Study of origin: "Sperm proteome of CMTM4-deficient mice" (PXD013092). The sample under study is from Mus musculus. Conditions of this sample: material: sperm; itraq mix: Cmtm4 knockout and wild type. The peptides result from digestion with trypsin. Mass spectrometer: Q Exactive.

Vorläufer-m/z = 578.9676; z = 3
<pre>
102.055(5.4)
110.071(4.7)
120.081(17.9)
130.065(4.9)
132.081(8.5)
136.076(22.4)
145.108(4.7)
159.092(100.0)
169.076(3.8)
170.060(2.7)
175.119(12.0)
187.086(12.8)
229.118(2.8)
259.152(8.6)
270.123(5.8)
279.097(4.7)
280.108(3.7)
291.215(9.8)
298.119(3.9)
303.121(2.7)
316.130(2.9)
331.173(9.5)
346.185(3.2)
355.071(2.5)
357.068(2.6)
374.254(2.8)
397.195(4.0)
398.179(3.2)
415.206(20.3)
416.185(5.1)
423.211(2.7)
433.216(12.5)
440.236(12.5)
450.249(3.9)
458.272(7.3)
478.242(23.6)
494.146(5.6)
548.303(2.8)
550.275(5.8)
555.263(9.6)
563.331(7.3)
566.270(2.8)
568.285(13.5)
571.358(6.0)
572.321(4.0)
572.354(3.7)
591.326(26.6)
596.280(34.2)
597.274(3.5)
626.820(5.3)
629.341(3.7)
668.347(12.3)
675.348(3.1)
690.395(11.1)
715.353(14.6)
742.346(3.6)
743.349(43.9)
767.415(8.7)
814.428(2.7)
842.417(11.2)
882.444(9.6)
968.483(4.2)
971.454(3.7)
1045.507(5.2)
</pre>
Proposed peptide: (itraq4)-ADFLVYDVLDQHR
P(correct): 99%
Explained intensity: 35%; Bond coverage: 10 of 12; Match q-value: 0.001; Source protein: Glutathione S-transferase Mu 6 (Gstm6, O35660); Protein's organism: Mus musculus; Neutral mass: 1733.881 Da; Specificity: one end was not made by the enzyme
Peak assignments:
110.071,imm(H)
120.081,imm(F)
136.076,imm(Y)
145.108,cleaved tag
175.119,y1
331.173,b2
423.211,y3-NH3
433.216,y7-NH3^2
440.236,y3
450.249,a3
478.242,b3
555.263,y4
563.331,a4
591.326,b4
668.347,y5
690.395,b5
767.415,y6
882.444,y7
968.483,b7
1045.507,y8